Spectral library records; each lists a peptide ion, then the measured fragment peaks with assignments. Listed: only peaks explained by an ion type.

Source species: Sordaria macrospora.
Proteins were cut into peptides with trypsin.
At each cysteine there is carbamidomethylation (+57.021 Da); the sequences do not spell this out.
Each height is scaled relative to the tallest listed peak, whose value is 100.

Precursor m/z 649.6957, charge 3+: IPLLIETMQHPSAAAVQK
[
147.112 | 14 = y1
183.149 | 65 = a2
199.180 | 12 = int(LL-CO)
211.144 | 89 = b2
227.174 | 13 = int(LL)
243.134 | 3 = int(IE)
258.144 | 17 = y2-NH3
275.170 | 11 = y2
324.227 | 56 = b3
327.165 | 3 = int(PSAA)
344.183 | 3 = int(IET)
356.218 | 3 = int(LIE)
374.240 | 7 = y3
398.203 | 4 = int(PSAAA)
409.315 | 10 = a4
437.311 | 18 = b4
445.275 | 7 = y4
587.348 | 3 = y6
674.380 | 8 = y7
679.436 | 3 = b6
699.342 | 3 = y13++
754.408 | 2 = y8-NH3
755.883 | 9 = y14++
771.433 | 100 = y8
803.913 | 3 = y15-NH3++
812.423 | 7 = y15++
836.958 | 3 = b16++
891.475 | 3 = y9-NH3
908.493 | 22 = y9
1019.516 | 6 = y10-NH3
1036.553 | 4 = y10
1167.597 | 5 = y11
]
P(correct): 0.99

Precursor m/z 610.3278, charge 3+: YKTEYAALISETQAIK
[
129.102 | 22 = y1-H2O
136.076 | 16 = imm(Y)
147.113 | 16 = y1
260.199 | 4 = y2
301.152 | 6 = int(TQA)
560.342 | 17 = y5
689.386 | 16 = y6
756.355 | 5 = b6
758.407 | 5 = y7-H2O
776.416 | 100 = y7
809.388 | 5 = b7-H2O
827.393 | 33 = b7
889.499 | 33 = y8
940.475 | 36 = b8
]
P(correct): 0.99

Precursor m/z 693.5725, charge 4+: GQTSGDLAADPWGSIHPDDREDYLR
[
213.087 | 2 = int(DP)
256.144 | 2 = int(PW-CO)
258.110 | 1 = int(AAD)
260.088 | 4 = int(SGD)
269.123 | 1 = b3-H2O
270.109 | 1 = b3-NH3
284.140 | 2 = int(PW)
286.139 | 2 = int(GDL)
361.135 | 3 = int(TSGD)
371.191 | 1 = int(DLAA)
373.171 | 1 = int(SGDL)
451.267 | 6 = y3
641.281 | 2 = b7-H2O
678.334 | 1 = int(PWGSIH)
851.431 | 2 = y6
919.427 | 2 = y15-H2O++
919.942 | 3 = y15-NH3++
966.455 | 10 = y7
1021.459 | 3 = y17++
1056.996 | 3 = y18++
1178.543 | 8 = y9
1315.609 | 5 = y10
1428.673 | 2 = y11
1515.707 | 4 = y12
1572.737 | 24 = y13
1758.814 | 14 = y14
1855.868 | 100 = y15
1953.858 | 1 = y16-NH3
1970.893 | 9 = y16
]
P(correct): 0.99

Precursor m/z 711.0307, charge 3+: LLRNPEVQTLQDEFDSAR
[
175.119 | 11 = y1
187.144 | 11 = int(TL-CO)
199.180 | 6 = a2
212.102 | 11 = int(NP)
215.138 | 7 = int(TL)
227.102 | 2 = int(PE)
227.174 | 3 = b2
228.133 | 6 = int(VQ)
230.113 | 2 = int(QT)
242.149 | 3 = int(LQ)
244.091 | 5 = int(QD)
246.155 | 2 = y2
333.188 | 29 = y3
383.275 | 6 = b3
448.214 | 13 = y4
467.266 | 2 = b8-NH3++
497.322 | 11 = b4
595.283 | 32 = y5
695.413 | 19 = a6
706.307 | 3 = y6-H2O
723.412 | 72 = b6
794.482 | 9 = a7
805.459 | 2 = b7-NH3
822.480 | 57 = b7
839.349 | 85 = y7
922.539 | 3 = a8
949.396 | 24 = y8-H2O
950.544 | 20 = b8
967.416 | 100 = y8
1033.574 | 40 = b9-H2O
1051.586 | 37 = b9
1080.492 | 28 = y9
1136.681 | 3 = a10
1164.668 | 3 = b10
1181.540 | 32 = y10
1292.563 | 8 = y11-NH3
1309.587 | 6 = y11
]
P(correct): 0.99

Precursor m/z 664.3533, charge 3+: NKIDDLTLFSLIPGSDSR
[
173.128 | 1 = int(SL-CO)
175.119 | 2 = y1
197.129 | 2 = int(LT-H2O)
201.123 | 2 = int(SL)
215.139 | 2 = int(LT)
262.151 | 23 = y2
309.645 | 13 = y6++
356.229 | 2 = b3
357.140 | 4 = int(PGSD)
391.705 | 1 = b7-H2O++
448.247 | 3 = b8-H2O++
464.209 | 1 = y4
521.230 | 8 = y5
565.298 | 3 = b10-H2O++
574.307 | 2 = b10++
586.282 | 2 = b5
600.274 | 2 = y6-H2O
601.256 | 3 = y6-NH3
618.283 | 100 = y6
699.370 | 4 = b6
731.368 | 12 = y7
782.402 | 10 = b7-H2O
800.416 | 12 = b7
844.448 | 5 = y8
895.489 | 3 = b8-H2O
913.498 | 16 = b8
931.482 | 8 = y9
1060.569 | 4 = b9
1078.553 | 4 = y10
1129.590 | 17 = b10-H2O
1147.591 | 8 = b10
1242.667 | 6 = b11-H2O
1260.683 | 7 = b11
]
P(correct): 0.99